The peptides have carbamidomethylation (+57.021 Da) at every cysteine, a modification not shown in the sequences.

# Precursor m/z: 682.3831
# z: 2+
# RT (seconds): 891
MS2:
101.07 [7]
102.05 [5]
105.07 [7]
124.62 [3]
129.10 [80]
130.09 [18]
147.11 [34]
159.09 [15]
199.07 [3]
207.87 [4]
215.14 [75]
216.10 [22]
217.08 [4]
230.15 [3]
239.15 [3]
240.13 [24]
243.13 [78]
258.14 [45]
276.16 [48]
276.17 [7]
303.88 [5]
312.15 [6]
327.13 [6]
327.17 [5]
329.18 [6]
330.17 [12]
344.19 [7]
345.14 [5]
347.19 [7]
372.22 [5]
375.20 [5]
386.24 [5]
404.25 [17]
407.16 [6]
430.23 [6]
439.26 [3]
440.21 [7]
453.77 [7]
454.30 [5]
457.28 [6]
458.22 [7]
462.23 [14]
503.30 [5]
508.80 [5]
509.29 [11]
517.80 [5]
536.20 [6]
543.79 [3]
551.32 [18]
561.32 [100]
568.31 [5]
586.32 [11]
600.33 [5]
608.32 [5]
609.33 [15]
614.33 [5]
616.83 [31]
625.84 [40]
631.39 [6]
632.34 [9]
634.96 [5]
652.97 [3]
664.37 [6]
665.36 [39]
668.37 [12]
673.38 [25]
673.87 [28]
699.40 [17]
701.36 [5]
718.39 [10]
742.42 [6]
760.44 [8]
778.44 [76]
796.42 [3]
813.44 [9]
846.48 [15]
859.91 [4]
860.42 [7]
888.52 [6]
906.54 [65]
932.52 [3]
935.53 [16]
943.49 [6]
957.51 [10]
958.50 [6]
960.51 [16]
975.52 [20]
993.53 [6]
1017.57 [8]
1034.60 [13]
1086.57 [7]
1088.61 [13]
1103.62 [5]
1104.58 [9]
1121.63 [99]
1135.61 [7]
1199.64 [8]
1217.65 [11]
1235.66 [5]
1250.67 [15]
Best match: IESQKLNFKEK 0.99
PTMs: none
Formula: C61H102N16O19
Explained intensity: 80%
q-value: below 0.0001
Taxon: Homo sapiens
Precursor neutral mass: 1362.752 Da
Fragment annotation:
101.07 → imm(Q)
102.05 → imm(E)
129.10 → y1-H2O
130.09 → y1-NH3
147.11 → y1
199.07 → int ES-H2O
215.14 → a2
216.10 → int SQ
217.08 → int ES
243.13 → b2
258.14 → y2-H2O
276.16 → y2
276.17 → int FK
312.15 → b3-H2O
327.13 → int ESQ-H2O
330.17 → b3
344.19 → int SQK
345.14 → int ESQ
375.20 → int LNF
386.24 → y3-H2O
404.25 → y3
430.23 → a4
440.21 → b4-H2O
453.77 → y7++
457.28 → int SQKL
458.22 → b4
503.30 → int KLNF
508.80 → y8-H2O++
509.29 → y8-NH3++
517.80 → y8++
551.32 → y4
561.32 → y9++
568.31 → b5-H2O
586.32 → b5
600.33 → b10-H2O++
609.33 → b10++
616.83 → y10-H2O++
625.84 → y10++
665.36 → y5
673.38 → p-H2O++
673.87 → p-NH3++
699.40 → b6
760.44 → y6-H2O
778.44 → y6
796.42 → b7-NH3
813.44 → b7
888.52 → y7-H2O
906.54 → y7
932.52 → a8
943.49 → b8-NH3
960.51 → b8
1017.57 → y8-NH3
1034.60 → y8
1088.61 → b9
1103.62 → y9-H2O
1121.63 → y9
1199.64 → b10-H2O
1217.65 → b10
1250.67 → y10

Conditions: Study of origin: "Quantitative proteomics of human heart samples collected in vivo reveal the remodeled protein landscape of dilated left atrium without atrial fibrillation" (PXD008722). Origin (species): Homo sapiens. Recorded for this sample: material: right atrium biopsy; clinical group: mitral valve regurgitation; fraction: 6. The proteins underwent trypsin digestion. MS instrument: Q Exactive | fragmentation: HCD.